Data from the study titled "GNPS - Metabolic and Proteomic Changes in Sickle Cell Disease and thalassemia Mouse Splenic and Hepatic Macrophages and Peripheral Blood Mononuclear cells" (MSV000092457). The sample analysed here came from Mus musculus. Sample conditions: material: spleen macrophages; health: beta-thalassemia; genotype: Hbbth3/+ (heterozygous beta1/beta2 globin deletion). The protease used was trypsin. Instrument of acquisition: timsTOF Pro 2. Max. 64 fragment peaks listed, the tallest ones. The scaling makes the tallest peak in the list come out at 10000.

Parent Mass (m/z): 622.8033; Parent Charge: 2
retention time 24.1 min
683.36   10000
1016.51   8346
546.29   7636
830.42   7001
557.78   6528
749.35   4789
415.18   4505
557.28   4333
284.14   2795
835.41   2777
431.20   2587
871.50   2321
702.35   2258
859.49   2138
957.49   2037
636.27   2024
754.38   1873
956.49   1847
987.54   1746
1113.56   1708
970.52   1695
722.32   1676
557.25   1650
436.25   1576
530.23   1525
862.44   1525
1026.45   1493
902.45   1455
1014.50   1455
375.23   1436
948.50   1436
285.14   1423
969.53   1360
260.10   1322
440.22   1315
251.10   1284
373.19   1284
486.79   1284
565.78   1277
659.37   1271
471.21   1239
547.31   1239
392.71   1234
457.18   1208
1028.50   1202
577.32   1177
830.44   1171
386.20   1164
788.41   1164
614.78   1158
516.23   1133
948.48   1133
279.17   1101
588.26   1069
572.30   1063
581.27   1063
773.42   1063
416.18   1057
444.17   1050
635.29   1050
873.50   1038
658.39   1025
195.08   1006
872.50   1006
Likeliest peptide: MPWFHGNISR 0.99
Formula: C57H81N17O13S | Calculated monoisotopic mass: 1243.5920 Da | Precursor error: +0.0 ppm | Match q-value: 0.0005 | Source protein: Tyrosine-protein kinase SYK (Syk, P48025) | Observed mass: 1243.592 Da | Stretches of unproven order: G6-R10
Assigned peaks:
  546.29 y5
  683.36 y6
  830.42 y7
  1016.51 y8
  1113.56 y9
  557.28 y9^2
  415.18 b3
  431.20 internal-PWF
  471.21 internal-WFH